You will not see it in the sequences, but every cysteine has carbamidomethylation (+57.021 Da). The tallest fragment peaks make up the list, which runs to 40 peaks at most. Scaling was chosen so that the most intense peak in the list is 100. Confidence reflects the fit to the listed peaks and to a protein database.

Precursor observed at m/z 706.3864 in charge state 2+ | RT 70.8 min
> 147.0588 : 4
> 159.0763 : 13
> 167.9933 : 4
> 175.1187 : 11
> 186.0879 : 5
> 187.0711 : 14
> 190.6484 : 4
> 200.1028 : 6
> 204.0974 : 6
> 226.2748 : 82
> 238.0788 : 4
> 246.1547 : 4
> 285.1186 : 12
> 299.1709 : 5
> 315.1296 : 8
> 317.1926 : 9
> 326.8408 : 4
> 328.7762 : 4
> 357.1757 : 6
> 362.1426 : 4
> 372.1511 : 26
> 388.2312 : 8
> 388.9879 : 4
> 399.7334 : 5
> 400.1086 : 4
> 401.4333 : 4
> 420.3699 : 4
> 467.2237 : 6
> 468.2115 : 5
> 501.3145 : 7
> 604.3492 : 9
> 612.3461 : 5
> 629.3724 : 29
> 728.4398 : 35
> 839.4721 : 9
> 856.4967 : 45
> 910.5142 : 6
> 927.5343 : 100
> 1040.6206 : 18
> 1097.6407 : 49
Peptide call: DAQGLAQVQLAAAR, probability 99%
Formula: C59H102N20O20
Precursor error: +0.2 ppm
Matched intensity: 72%
Bond coverage: 12 of 13
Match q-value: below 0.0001
Measured neutral mass: 1410.758 Da
Order not shown by the fragments: D1-A2
Fragment ions:
- a2, 159.0763
- y1, 175.1187
- int. QG, 186.0879
- b2, 187.0711
- int. AQ, 200.1028
- y2, 246.1547
- int. QGL, 299.1709
- b3, 315.1296
- y3, 317.1926
- b4, 372.1511
- y4, 388.2312
- b5-H2O, 467.2237
- b5-NH3, 468.2115
- y5, 501.3145
- y6-NH3, 612.3461
- y6, 629.3724
- y7, 728.4398
- y8-NH3, 839.4721
- y8, 856.4967
- y9-NH3, 910.5142
- y9, 927.5343
- y10, 1040.6206
- y11, 1097.6407

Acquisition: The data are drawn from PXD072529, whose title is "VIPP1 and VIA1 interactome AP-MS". Species in the dataset: Synechocystis sp. PCC 6803 and Chlamydomonas reinhardtii. Recorded for this sample: extract: co-immunoprecipitation eluate, in-gel trypsin digest. Enzymatic digestion was performed using trypsin. Fragmentation technique: HCD.